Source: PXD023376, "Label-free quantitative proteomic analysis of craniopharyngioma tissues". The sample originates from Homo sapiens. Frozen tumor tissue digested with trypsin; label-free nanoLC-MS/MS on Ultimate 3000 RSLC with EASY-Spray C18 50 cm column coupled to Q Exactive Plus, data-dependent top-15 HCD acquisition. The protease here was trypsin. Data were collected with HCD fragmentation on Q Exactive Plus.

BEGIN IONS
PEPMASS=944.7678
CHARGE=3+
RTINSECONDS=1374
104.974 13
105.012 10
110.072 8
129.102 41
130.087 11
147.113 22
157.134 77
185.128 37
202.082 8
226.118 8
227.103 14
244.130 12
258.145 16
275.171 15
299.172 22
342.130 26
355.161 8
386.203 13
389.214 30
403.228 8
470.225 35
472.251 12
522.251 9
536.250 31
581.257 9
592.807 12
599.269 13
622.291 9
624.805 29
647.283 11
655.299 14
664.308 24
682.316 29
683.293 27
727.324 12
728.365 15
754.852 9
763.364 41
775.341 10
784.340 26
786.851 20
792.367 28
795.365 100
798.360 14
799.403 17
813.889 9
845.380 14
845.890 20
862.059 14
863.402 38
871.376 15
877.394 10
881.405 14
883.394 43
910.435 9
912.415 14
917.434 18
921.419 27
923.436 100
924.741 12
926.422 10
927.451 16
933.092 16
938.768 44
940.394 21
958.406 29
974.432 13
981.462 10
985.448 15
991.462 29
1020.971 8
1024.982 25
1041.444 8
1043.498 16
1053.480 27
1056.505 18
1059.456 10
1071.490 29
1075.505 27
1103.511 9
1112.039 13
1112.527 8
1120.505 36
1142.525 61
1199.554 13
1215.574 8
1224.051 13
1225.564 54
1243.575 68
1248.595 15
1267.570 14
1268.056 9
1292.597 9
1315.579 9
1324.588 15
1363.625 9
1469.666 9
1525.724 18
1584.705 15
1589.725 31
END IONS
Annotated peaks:
m/z 110.072: immonium H
m/z 129.102: y1-18
m/z 130.087: y1-17
m/z 147.113: y1
m/z 157.134: a2
m/z 185.128: b2
m/z 202.082: internal NS
m/z 227.103: internal PE
m/z 244.130: internal DK
m/z 258.145: y2-17
m/z 275.171: y2
m/z 299.172: b3
m/z 342.130: internal PED
m/z 386.203: b4
m/z 389.214: y3
m/z 470.225: internal PEDK
m/z 472.251: y4-64
m/z 536.250: y4
m/z 592.807: y10-64^2
m/z 599.269: internal PEDKE
m/z 622.291: b12^2
m/z 624.805: y10^2
m/z 647.283: y5-17
m/z 655.299: a6
m/z 664.308: y5
m/z 682.316: y11^2
m/z 683.293: b6
m/z 727.324: internal PEDKEQ
m/z 728.365: y6-64
m/z 763.364: y13-64^2
m/z 775.341: y6-17
m/z 784.340: b7
m/z 786.851: y13-17^2
m/z 792.367: y6
m/z 795.365: y13^2
m/z 799.403: y7-64
m/z 813.889: y14-64^2
m/z 845.380: y22^3
m/z 845.890: y14^2
m/z 863.402: y7
m/z 871.376: b8
m/z 881.405: y15^2
m/z 883.394: y23^3
m/z 912.415: b17-18^2
m/z 921.419: b17^2
m/z 923.436: precursor-64^3
m/z 938.768: precursor-18^3
m/z 940.394: b9-18
m/z 958.406: b9
m/z 974.432: y8-17
m/z 981.462: y17^2
m/z 985.448: b18^2
m/z 991.462: y8
m/z 1020.971: b19^2
m/z 1024.982: y18^2
m/z 1043.498: a10
m/z 1053.480: b10-18
m/z 1056.505: y9-64
m/z 1071.490: b10
m/z 1075.505: y19^2
m/z 1120.505: y9
m/z 1142.525: b11
m/z 1215.574: a12
m/z 1224.051: y21^2
m/z 1225.564: b12-18
m/z 1243.575: b12
m/z 1248.595: y10
m/z 1267.570: y22^2
m/z 1315.579: y23-18^2
m/z 1324.588: y23^2
m/z 1363.625: y11
m/z 1469.666: b14
m/z 1525.724: y13-64
m/z 1584.705: b15
m/z 1589.725: y13
First choice: AINSC(+57.02)HTSSLATPEDKEQAQQM(+15.99)NQK - confident, 99%
Modified residues: carbamidomethylation on C5 and oxidation on M22
Calculated monoisotopic mass: 2831.2814 Da
Explained intensity: 87%
Backbone bonds with an ion: 21 of 24
Protein: Prolactin (PRL, P01236)
Position in protein: 82-106
Species: Homo sapiens
Precursor neutral mass: 2831.282 Da
Residues the ladder does not order: A1-I2, C5-H6, P13-E14